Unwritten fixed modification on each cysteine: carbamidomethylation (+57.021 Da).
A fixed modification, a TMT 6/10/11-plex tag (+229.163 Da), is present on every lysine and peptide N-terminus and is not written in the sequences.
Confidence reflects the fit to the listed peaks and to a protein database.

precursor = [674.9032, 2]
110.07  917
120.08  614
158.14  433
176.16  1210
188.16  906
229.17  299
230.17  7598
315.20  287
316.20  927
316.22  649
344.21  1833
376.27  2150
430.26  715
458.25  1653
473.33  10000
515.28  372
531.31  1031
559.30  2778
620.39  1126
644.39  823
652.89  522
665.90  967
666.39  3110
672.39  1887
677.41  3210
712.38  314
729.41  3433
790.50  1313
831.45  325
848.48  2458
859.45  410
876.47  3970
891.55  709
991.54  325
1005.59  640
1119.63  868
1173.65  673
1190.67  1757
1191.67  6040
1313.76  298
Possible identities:
1) NNTLGFPK - near certain
PTMs: only the fixed ones; Molecular formula: C56[13C]8H103N13[15N]2O16; Monoisotopic mass: 1347.7916 Da; Precursor mass error: +0.2 ppm; Intensity explained: 77%; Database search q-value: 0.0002; Protein: Mitochondrial-processing peptidase subunit alpha (NEMVEDRAFT_v1g11103, A7SBN5); Precursor neutral mass: 1347.792 Da; Residues the ladder does not order: none
Labelled peaks: [(120.08, "imm. F"), (230.17, "cleaved tag"), (316.22, "a1"), (344.21, "b1"), (376.27, "y1"), (430.26, "a2"), (458.25, "b2"), (473.33, "y2"), (531.31, "a3"), (559.30, "b3"), (620.39, "y3"), (644.39, "a4"), (665.90, "p-H2O++"), (666.39, "p-NH3++"), (672.39, "b4"), (677.41, "y4"), (712.38, "b5-NH3"), (729.41, "b5"), (790.50, "y5"), (848.48, "a6"), (859.45, "b6-NH3"), (876.47, "b6"), (891.55, "y6"), (1005.59, "y7")]

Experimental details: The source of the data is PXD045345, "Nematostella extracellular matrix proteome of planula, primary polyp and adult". The origin of the sample is Nematostella vectensis. Conditions of this sample: material: decellularized mesoglea (extracellular matrix). The peptides come from proteins digested with trypsin. Instrument for these spectra: Q Exactive.